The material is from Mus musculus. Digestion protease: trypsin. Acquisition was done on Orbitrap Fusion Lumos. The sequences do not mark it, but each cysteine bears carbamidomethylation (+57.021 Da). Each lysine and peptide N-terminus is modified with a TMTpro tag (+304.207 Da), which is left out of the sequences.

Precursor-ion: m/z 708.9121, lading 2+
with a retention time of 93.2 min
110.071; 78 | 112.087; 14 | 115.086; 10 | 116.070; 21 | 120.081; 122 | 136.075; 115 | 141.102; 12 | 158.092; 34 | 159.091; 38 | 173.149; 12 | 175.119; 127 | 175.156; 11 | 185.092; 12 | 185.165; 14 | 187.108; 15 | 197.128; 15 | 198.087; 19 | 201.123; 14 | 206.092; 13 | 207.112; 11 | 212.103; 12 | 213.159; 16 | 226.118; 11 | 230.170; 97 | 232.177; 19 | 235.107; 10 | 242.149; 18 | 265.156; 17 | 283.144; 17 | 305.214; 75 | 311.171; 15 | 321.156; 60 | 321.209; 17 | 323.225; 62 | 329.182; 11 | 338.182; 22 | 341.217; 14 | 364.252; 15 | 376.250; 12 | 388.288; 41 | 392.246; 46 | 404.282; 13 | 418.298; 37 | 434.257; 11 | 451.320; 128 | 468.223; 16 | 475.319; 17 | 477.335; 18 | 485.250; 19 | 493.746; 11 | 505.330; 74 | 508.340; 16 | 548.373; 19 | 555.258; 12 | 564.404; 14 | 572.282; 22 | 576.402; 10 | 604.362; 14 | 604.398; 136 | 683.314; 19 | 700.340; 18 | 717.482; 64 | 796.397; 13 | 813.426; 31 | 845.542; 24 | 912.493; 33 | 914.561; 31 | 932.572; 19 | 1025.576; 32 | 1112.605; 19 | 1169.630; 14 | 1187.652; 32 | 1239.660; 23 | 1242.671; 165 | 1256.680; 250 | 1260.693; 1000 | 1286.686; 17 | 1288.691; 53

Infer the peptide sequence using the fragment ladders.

With a charge of 2+, the precursor at m/z 708.9121 amounts to 1415.810 Da as a neutral molecule.

From the C-terminus, the y series, with water plus one proton (19.018) as its origin:
y1 175.119: +156.101 = R
y2 338.182: +163.063 = Y
y3 485.250: +147.068 = F
y4 572.282: +87.032 = S
y5 700.340: +128.058 = Q
y6 813.426: +113.086 = L/I
y7 912.493: +99.067 = V
y8 1025.576: +113.083 = L/I
From: last y ion; to: whole peptide (MH+); difference: 391.24 = S with the terminal +304.21

Start at 1.007 (a proton) and follow the b series from the N-terminus:
b1 392.246: +391.239 = S with the terminal +304.21
b2 505.330: +113.084 = L/I
b3 604.398: +99.068 = V
b4 717.482: +113.084 = L/I
b5 845.542: +128.060 = Q
b6 932.572: +87.030 = S
Remainder from the last b ion to MH+ minus water: 466.23 = unidentified residues

It matches SIVLQSFYR, which is 1415.810 Da by calculation. Telling L from I takes more than these masses.

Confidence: 0.99
Marked peaks: 175.119 [y(1)] | 338.182 [y(2)] | 485.250 [y(3)] | 572.282 [y(4)] | 700.340 [y(5)] | 813.426 [y(6)] | 912.493 [y(7)] | 1025.576 [y(8)] | 392.246 [b(1)] | 505.330 [b(2)] | 604.398 [b(3)] | 717.482 [b(4)] | 845.542 [b(5)] | 932.572 [b(6)] | 158.092 [y(1)-NH3] | 321.156 [y(2)-NH3] | 468.223 [y(3)-NH3] | 555.258 [y(4)-NH3] | 683.314 [y(5)-NH3] | 796.397 [y(6)-NH3] | 914.561 [b(6)-H2O] | 364.252 [a(1)] | 477.335 [a(2)] | 576.402 [a(3)] | 311.171 [internal LQS-H2O] | 329.182 [internal LQS] | 341.217 [internal VLQ] | 112.087 [immonium R-NH3] | 120.081 [immonium F] | 136.075 [immonium Y] | 305.214 [whole tag]